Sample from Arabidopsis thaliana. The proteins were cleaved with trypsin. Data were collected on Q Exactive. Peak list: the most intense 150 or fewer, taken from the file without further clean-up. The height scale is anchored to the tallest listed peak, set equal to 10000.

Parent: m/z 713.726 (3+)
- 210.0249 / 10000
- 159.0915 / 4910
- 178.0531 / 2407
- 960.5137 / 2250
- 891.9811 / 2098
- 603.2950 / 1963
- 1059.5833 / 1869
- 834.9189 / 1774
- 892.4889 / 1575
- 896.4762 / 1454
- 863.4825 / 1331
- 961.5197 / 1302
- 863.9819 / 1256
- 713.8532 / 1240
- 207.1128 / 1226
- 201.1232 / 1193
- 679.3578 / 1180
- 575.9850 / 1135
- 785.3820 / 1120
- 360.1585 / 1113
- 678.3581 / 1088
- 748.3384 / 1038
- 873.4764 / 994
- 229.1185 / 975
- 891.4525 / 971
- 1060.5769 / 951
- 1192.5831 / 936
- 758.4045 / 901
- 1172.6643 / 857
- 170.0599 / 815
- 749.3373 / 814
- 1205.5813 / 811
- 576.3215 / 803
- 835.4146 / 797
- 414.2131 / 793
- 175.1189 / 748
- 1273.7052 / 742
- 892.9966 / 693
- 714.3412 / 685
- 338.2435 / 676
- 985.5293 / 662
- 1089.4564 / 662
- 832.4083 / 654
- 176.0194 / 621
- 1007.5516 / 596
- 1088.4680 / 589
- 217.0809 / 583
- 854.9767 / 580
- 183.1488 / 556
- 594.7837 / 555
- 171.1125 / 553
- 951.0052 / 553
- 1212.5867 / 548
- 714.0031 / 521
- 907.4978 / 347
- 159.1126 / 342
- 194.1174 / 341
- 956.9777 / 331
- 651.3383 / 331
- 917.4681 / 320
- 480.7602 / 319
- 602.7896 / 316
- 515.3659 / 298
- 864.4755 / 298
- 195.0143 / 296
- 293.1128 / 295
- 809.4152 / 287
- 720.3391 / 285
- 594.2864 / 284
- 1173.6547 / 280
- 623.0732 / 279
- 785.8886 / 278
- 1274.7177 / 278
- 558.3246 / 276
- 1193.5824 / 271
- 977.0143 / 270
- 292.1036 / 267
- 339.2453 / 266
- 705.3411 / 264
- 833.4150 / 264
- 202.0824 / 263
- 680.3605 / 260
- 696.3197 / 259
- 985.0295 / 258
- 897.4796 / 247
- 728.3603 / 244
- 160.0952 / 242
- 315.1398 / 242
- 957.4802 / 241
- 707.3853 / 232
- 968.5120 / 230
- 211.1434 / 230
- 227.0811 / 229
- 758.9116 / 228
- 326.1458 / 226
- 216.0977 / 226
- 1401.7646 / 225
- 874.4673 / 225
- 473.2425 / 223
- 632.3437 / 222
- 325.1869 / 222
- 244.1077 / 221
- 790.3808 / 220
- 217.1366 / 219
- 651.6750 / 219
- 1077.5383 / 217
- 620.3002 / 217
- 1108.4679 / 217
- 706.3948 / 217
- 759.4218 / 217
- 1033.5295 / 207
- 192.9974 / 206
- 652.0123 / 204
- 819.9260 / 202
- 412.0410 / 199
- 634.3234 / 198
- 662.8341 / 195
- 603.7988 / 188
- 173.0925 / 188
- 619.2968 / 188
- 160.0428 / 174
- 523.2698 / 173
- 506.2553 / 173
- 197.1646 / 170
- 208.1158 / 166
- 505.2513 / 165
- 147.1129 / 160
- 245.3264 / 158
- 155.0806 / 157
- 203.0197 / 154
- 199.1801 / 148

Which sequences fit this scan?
{"AVWGPLNQTIVSGGEDKVIR": "very high"}

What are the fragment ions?
| m/z | ion |
|---|---|
| 159.0915 | immonium W |
| 960.5137 | y9 |
| 891.9811 | y17++ |
| 1059.5833 | y10 |
| 892.4889 | y17++ isotope |
| 863.4825 | y16++ |
| 961.5197 | y9 isotope |
| 863.9819 | y16++ isotope |
| 873.4764 | y8 |
| 758.4045 | y14++ |
| 1172.6643 | y11 |
| 414.2131 | b4 |
| 175.1189 | y1 |
| 1273.7052 | y12 |
| 892.9966 | y17++ 2nd isotope |
| 854.9767 | y16-NH3++ |
| 171.1125 | b2 |
| 917.4681 | b18-H2O++ |
| 480.7602 | y9++ |
| 515.3659 | y4 |
| 1274.7177 | y12 isotope |
| 202.0824 | int(SGG) |
| 985.0295 | y18++ |
| 160.0952 | immonium W isotope |
| 758.9116 | y14++ isotope |
| 1401.7646 | y13 |
| 325.1869 | int(PLN) |
Likely also present: DLMIVNMGPHHPSMHGVLR, 3+, precursor 714.36. Ions: b2 229.1185, b3 360.1585, b4 473.2425, y8 896.4762, y9 1033.5295